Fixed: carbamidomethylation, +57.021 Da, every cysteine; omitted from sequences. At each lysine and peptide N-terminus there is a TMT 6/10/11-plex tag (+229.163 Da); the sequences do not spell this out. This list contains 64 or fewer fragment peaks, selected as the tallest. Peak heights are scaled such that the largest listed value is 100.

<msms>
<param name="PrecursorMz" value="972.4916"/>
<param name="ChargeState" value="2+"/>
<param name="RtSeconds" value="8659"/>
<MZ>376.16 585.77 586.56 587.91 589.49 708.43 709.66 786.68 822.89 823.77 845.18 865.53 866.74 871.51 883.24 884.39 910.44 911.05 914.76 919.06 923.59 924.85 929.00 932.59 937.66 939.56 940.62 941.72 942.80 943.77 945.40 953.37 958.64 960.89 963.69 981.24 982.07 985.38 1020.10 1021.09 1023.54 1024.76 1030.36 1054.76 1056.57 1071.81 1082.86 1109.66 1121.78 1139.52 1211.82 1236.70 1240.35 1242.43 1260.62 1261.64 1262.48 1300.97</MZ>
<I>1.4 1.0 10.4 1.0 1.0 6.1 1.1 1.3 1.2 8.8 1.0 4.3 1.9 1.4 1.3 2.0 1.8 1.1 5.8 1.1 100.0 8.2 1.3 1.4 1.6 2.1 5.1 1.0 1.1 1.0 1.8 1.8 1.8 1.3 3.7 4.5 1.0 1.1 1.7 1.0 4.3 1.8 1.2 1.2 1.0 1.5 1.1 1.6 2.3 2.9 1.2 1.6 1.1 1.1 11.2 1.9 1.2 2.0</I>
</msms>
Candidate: SFEDDSAPLS[Phospho]PLK
Chance of being right: 99%
Calculated mass: 1942.9695 Da | Explained intensity: 63% | Protein: Gamma-adducin (Add3, Q9QYB5) | Position in protein: 414-426 | Protein's organism: Mus musculus | Termini: one end was not made by the enzyme
Matched peaks: 586.56 is y3, 708.43 is b4, 823.77 is b5, 865.53 is y6-H3PO4, 923.59 is precursor-H3PO4²⁺, 1023.54 is y8-H3PO4, 1121.78 is y8, 1260.62 is b10-H3PO4, 1261.64 is b10-H3PO4 isotope

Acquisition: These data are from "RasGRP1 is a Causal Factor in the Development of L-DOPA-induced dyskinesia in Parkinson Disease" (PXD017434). The analysed material came from Mus musculus. Proteolysis was carried out with trypsin. Instrument = Orbitrap Fusion; fragmentation = CID. Fragment m/z values are accurate only to about 0.5.